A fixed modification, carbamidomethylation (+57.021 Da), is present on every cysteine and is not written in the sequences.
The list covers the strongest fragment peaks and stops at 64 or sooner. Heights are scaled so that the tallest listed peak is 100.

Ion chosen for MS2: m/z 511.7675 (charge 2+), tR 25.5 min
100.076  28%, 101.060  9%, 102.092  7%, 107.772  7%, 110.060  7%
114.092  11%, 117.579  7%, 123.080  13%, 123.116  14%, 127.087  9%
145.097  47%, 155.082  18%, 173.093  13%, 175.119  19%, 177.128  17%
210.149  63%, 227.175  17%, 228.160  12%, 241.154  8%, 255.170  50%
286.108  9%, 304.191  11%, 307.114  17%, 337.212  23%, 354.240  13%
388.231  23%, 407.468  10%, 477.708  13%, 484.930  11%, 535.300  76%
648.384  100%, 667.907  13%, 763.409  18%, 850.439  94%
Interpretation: ATSDLFNVR
Confidence: near certain
Alternatives: none found
Modified residues: none
Error: +1.2 ppm
Matched intensity: 50%
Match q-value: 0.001
Source protein: Carbohydrate binding domain cbm49 protein (ACA1_245650, L8GK98)
Peak annotations:
100.076  28% [n/a], 101.060  9% [n/a], 102.092  7% [n/a], 107.772  7% [n/a], 110.060  7% [n/a]
114.092  11% [n/a], 117.579  7% [n/a], 123.080  13% [n/a], 123.116  14% [n/a], 127.087  9% [n/a]
145.097  47% [a2], 155.082  18% [b2-H2O], 173.093  13% [b2], 175.119  19% [y1], 177.128  17% [n/a]
210.149  63% [n/a], 227.175  17% [n/a], 228.160  12% [n/a], 241.154  8% [n/a], 255.170  50% [n/a]
286.108  9% [n/a], 304.191  11% [n/a], 307.114  17% [n/a], 337.212  23% [n/a], 354.240  13% [n/a]
388.231  23% [y3], 407.468  10% [n/a], 477.708  13% [n/a], 484.930  11% [n/a], 535.300  76% [y4]
648.384  100% [y5], 667.907  13% [n/a], 763.409  18% [y6], 850.439  94% [y7]

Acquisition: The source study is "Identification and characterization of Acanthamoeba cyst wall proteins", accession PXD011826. The biological source of the sample is Acanthamoeba castellanii str. Neff. The digest was prepared with trypsin.